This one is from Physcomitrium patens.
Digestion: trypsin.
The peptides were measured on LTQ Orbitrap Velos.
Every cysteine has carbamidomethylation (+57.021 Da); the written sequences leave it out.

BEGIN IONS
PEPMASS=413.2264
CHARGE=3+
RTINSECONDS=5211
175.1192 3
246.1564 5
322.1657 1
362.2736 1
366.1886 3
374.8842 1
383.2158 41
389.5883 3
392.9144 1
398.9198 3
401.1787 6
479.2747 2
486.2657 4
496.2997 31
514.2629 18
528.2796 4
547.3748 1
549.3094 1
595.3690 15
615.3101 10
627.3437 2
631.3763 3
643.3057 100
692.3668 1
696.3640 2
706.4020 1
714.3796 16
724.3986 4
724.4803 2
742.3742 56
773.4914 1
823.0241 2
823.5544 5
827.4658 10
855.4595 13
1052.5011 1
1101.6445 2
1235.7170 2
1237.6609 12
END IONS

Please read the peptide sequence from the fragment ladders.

The precursor has m/z 413.2264 and charge 3+, which gives a neutral mass of 1236.657 Da.

Beginning at water plus a proton (19.018), read the y ions from the C-terminus:
y1 175.1192: +156.1014 = R
y2 246.1564: +71.0372 = A
y3 383.2158: +137.0594 = H
y4 496.2997: +113.0839 = L/I
y5 595.3690: +99.0693 = V
Remaining mass between the last y ion and MH+: 642.30 = an unread stretch

b ladder, starting at 1.007 for a proton, read from the N-terminus:
b(n) 401.1787: +400.1714 = an unread stretch
b(n) 514.2629: +113.0842 = L/I
b(n) 643.3057: +129.0428 = E
b(n) 742.3742: +99.0685 = V
b(n) 855.4595: +113.0853 = L/I
Mass difference, last b ion to MH+ minus H2O: 364.19 = an unread stretch

Combined: (400.1714 Da)LEVLHAR. These steps give only the mass of each gap. L is written for L/I.

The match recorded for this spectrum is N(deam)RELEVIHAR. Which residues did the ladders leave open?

- N(deam)RE: calculated 400.171, observed 400.1714
Calculated mass 1236.657 Da; observed 1236.657 Da.

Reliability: firm
Explained peaks:
y1 175.1192
y2 246.1564
y3-NH3 366.1886
y9 3+ 374.8842
y3 383.2158
b3 401.1787
y4-NH3 479.2747
a4 486.2657
y4 496.2997
b4 514.2629
internal RELE 528.2796
y5 595.3690
a5 615.3101
b5 643.3057
y6-H2O 706.4020
a6 714.3796
b6 742.3742
a7 827.4658
b7 855.4595
prec 1237.6609